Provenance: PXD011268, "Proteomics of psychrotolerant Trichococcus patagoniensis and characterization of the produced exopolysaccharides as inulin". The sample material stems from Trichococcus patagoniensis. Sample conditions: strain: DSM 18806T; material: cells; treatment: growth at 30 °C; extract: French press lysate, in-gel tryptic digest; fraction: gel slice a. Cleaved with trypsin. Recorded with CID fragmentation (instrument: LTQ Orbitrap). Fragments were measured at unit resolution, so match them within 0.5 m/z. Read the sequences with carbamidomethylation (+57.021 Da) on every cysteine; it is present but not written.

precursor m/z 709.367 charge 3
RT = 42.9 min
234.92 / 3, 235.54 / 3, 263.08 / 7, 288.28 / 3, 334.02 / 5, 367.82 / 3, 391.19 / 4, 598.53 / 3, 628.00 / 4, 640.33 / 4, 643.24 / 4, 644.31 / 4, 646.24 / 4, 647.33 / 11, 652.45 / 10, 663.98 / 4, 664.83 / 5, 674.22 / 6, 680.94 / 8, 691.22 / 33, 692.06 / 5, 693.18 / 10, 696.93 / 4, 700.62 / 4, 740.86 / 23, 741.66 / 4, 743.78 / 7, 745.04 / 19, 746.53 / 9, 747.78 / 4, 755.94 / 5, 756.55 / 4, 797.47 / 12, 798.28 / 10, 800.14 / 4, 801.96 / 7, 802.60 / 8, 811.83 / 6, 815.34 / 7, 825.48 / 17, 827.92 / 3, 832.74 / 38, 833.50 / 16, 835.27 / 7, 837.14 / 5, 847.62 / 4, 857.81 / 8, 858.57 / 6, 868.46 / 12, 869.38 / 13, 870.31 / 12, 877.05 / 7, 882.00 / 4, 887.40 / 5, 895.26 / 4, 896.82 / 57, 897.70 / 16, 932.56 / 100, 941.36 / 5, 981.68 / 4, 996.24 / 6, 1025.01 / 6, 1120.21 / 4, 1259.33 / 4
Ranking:
1. DFAGAALVHPDSISLADLEGK	99%
PTMs: none | Elemental formula: C94H148N24O32 | Theoretical neutral mass: 2125.0691 Da | Matched intensity: 51% | Bond coverage: 8 of 20 | Residues whose order the peaks leave open: D1-F2, V8-I13, S14-L15, A16-K21
Marked peaks:
740.86 → y(14)^2+
797.47 → y(15)^2+
832.74 → y(16)^2+
868.46 → y(17)^2+
896.82 → y(18)^2+
932.56 → y(19)^2+
334.02 → b(3)
646.24 → b(7)
647.33 → b(13)^2+
747.78 → b(15)^2+
628.00 → b(7)-H2O
234.92 → a(2)
691.22 → y(13)^2+ or b(14)^2+
745.04 → b(8) or y(7)